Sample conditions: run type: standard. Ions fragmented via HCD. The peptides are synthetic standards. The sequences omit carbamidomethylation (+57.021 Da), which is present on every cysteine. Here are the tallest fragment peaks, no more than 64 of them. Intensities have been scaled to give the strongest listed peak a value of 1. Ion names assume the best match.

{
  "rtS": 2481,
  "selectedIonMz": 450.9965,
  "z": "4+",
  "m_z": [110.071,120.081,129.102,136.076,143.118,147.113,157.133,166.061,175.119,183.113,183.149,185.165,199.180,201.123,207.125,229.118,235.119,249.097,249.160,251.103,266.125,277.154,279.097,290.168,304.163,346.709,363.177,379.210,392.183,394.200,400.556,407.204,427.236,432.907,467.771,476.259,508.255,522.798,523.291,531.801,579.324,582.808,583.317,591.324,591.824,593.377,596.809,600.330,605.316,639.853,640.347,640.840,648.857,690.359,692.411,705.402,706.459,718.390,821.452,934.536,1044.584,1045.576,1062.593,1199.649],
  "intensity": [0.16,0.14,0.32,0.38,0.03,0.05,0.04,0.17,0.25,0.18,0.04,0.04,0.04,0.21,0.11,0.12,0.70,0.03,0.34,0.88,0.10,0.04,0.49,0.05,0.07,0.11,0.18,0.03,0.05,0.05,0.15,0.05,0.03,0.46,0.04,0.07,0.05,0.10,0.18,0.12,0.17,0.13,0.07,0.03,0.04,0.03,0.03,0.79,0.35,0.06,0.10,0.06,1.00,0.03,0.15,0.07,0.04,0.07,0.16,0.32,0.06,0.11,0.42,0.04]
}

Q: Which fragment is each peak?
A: 175.119 y1 +R | 304.163 y2 +E | 579.324 y4 +KF | 290.168 y4 2+ | 692.411 y5 +L | 346.709 y5 2+ | 821.452 y6 +E | 934.536 y7 +L | 467.771 y7 2+ | 1062.593 y8 +Q | 531.801 y8 2+ | 1199.649 y9 +H | 600.330 y9 2+ | 400.556 y9 3+ | 648.857 y10 2+ +P | 432.907 y10 3+ | 705.402 y11 2+ +I | 229.118 b2 +LD | 392.183 b3 +Y | 1044.584 y8-H2O | 1045.576 y8-NH3 | 522.798 y8-H2O 2+ | 523.291 y8-NH3 2+ | 591.324 y9-H2O 2+ | 639.853 y10-H2O 2+ | 640.347 y10-NH3 2+ | 201.123 a2 | 207.125 internal-PH-CO | 235.119 internal-PH | 249.160 internal-YI-CO | 251.103 internal-DY-CO | 266.125 internal-HQ | 277.154 internal-YI | 279.097 internal-DY | 363.177 internal-PHQ | 379.210 internal-HQL | 476.259 internal-IPHQ | 508.255 internal-HQLE | 718.390 internal-PHQLEL | 110.071 Imm-H | 120.081 Imm-F | 136.076 Imm-Y | 591.824 y9-H2O 2+ iso1

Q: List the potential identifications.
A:
1. LDYIPHQLELKFER (99%)

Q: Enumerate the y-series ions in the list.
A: y1, y2, y4, y5, y6, y7, y8, y9, y10 and y11.

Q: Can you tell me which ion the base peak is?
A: Ion: y10 2+. m/z: 648.857. Corresponds to the last 10 residues (PHQLELKFER), charge 2+.

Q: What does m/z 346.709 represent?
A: The peak at m/z 346.709 is the ion y5 2+, which here means the last 5 residues (LKFER), charge 2+.